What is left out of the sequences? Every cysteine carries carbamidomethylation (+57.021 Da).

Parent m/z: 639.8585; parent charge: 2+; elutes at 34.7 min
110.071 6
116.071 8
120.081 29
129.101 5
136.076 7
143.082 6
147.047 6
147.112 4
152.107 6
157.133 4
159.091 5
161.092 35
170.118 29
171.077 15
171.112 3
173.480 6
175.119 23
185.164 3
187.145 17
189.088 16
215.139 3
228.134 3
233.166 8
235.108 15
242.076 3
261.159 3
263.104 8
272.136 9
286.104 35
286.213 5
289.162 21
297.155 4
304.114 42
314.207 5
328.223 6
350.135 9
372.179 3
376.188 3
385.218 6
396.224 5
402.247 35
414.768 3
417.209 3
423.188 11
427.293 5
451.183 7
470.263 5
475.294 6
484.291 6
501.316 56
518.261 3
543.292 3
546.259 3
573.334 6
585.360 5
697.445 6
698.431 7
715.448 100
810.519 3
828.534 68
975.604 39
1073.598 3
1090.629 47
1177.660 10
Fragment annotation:
175.12	y1
289.16	y2
402.25	y3
501.32	y4
715.45	y5
828.53	y6
414.77	y6^2
975.60	y7
1090.63	y8
1177.66	y9
189.09	b2
304.11	b3
451.18	b4
272.14	y2-NH3
385.22	y3-NH3
484.29	y4-NH3
1073.60	y8-NH3
171.08	b2-H2O
286.10	b3-H2O
546.26	b5-H2O
161.09	a2
423.19	a4
228.13	internal LN
233.17	internal FL-CO
235.11	internal DF-CO
261.16	internal FL
263.10	internal DF
286.21	internal K(hib)V-CO
314.21	internal K(hib)V
328.22	internal LK(hib)
350.14	internal SDF
376.19	internal DFL
427.29	internal LK(hib)V
475.29	internal FLK(hib)
120.08	immonium F
Proposed peptide: TSDFLK(hib)VLNR - 90%
Modifications: hydroxyisobutyrylation on K6
Theoretical neutral mass: 1277.6980 Da
Intensity explained: 80%
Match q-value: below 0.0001
Residues whose order the peaks leave open: none

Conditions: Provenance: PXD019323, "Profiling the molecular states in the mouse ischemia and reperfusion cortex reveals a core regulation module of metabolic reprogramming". Organism(s): Mus musculus. Peptides were produced with trypsin as the protease. The mass spectrometer used was Q Exactive Plus, with HCD as the fragmentation method.